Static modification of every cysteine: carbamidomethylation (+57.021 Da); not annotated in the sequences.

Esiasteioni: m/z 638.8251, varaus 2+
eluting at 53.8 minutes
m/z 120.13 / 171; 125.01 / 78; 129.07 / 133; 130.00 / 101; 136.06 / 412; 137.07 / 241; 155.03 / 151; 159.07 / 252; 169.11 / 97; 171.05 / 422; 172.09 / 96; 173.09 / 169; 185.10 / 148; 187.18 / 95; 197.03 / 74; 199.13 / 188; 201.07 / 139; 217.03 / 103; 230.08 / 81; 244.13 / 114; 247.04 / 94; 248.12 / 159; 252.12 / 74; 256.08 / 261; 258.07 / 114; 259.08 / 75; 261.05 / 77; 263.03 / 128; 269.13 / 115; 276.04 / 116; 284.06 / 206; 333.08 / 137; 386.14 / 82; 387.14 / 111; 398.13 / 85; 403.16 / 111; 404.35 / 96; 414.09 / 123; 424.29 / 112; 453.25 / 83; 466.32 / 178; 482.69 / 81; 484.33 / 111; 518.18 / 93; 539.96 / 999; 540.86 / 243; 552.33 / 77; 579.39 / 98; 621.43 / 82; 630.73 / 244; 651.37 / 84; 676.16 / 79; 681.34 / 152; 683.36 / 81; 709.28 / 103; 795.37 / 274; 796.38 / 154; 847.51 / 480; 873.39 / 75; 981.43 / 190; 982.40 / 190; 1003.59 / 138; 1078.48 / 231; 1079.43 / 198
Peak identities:
120.13 Imm-F
136.06 Imm-Y
155.03 y1
159.07 Imm-W
171.05 a2
199.13 b2
256.08 y2
398.13 y6++
403.16 y3
518.18 y4
539.96 y8++
681.34 y5
795.37 y6
796.38 y6 iso1
981.43 y7
1078.48 y8
1079.43 y8 iso1
Suggested sequence: VVPWNYDFTK[Label:13C(6)15N(2)], probability 0.99
Modifications: a heavy SILAC label on K10
Elemental formula: C56[13C]6H85N11[15N]2O16
Calculated monoisotopic mass: 1275.6379 Da
Backbone bonds with an ion: 8 of 9
Source protein: Multifunctional protein URA2 (URA2, P07259)
Taxon: Saccharomyces cerevisiae
Observed mass: 1275.636 Da
Residues whose order the peaks leave open: none

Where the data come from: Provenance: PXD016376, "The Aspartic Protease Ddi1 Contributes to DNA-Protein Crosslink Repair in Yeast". The origin of the sample is Saccharomyces cerevisiae. The study asks whether the conserved aspartic protease Ddi1 helps repair DNA-protein crosslinks in budding yeast. Chromatin from yeast lacking WSS1 and DDI1, complemented with either wild-type DDI1 or the protease-dead ddi1-D220A and treated with hydroxyurea, was compared by SILAC proteomics. Recorded for this sample: material: chromatin fraction. The peptides come from proteins digested with trypsin. Instrument: Orbitrap Fusion; fragmentation: HCD. Fragment m/z values are accurate only to about 0.5.